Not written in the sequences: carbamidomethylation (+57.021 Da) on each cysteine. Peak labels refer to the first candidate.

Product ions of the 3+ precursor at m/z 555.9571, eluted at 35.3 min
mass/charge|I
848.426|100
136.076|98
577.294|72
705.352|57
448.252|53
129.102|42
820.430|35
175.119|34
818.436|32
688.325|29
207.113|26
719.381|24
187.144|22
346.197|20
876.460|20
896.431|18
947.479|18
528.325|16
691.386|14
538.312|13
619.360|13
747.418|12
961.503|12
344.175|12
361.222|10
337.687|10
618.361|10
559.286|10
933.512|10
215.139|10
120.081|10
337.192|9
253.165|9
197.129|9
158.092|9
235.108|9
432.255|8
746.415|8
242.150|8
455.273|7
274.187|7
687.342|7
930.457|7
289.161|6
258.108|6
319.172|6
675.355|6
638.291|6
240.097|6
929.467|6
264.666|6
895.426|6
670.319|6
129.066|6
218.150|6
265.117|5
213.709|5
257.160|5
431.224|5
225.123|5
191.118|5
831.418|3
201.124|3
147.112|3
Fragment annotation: y1+ +R (175.119); y2+ +V (274.187); y3+ +S (361.222); y4+ +S (448.252); y5+ +E (577.294); y6+ +Q (705.352); y7+ +L (818.436); y8+ +E (947.479); b4+ (455.273); b6+ +TY (719.381); b7+ +E (848.426); b8+ +L (961.503); y1-NH3+ (158.092); y2-NH3+ (257.160); y4-NH3+ (431.224); y5-H2O+ (559.286); y6-H2O+ (687.342); y6-NH3+ (688.325); y6-H2O++ (344.175); y8-H2O+ (929.467); y8-NH3+ (930.457); b2-NH3+ (253.165); b5-H2O+ (538.312); a6+ (691.386); a7+ (820.430); a8+ (933.512); QE-H2O internal (240.097); LQ internal (242.150); QE internal (258.108); TY internal (265.117); Y immonium (136.076)
Proposed peptide: LRANTYELQESSVR [99%]
Modified residues: none
Calculated monoisotopic mass: 1664.8482 Da
Precursor error: +0.8 ppm
Share of listed intensity explained: 67%
Source protein: Septin (DPMN_159526, A0A9D4IMX2)
Protein's organism: Dreissena polymorpha
Observed mass: 1664.849 Da

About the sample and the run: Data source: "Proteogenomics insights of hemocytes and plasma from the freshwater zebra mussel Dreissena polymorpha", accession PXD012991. Biological source: Dreissena polymorpha. The digestion used trypsin. Spectra from Q Exactive.